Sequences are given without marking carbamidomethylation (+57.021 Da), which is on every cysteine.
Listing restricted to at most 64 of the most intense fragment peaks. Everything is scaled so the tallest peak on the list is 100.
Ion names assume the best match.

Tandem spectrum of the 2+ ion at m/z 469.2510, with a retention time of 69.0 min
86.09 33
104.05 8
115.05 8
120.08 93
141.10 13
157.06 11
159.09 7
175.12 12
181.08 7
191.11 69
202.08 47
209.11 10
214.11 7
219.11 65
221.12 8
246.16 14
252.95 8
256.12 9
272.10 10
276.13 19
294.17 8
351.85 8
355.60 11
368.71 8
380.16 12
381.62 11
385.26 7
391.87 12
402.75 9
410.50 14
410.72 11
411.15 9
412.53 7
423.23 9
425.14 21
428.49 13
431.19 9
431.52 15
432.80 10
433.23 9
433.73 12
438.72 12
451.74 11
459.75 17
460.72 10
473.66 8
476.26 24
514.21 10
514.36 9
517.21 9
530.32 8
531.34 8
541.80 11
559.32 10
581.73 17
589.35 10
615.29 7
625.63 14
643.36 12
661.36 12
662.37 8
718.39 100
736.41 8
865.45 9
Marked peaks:
ion	m/z
immonium L/I	86.09
immonium F	120.08
y1	175.12
b2	202.08
y6++	368.71
y4	476.26
y5	589.35
y6	736.41
Putative peptide: SNFLGMLR
Est. probability: 70%
Neutral mass: 936.487 Da

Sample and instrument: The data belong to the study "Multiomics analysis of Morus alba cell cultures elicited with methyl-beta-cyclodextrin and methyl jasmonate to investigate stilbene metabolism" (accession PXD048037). The sample comes from Morus alba. Conditions of this sample: material: suspension culture cells; extract: total protein, phenol extraction, tryptic digest. Protein cleavage by trypsin. Tandem mass spectra were obtained on 6550 iFunnel Q-TOF LC/MS by means of CID fragmentation.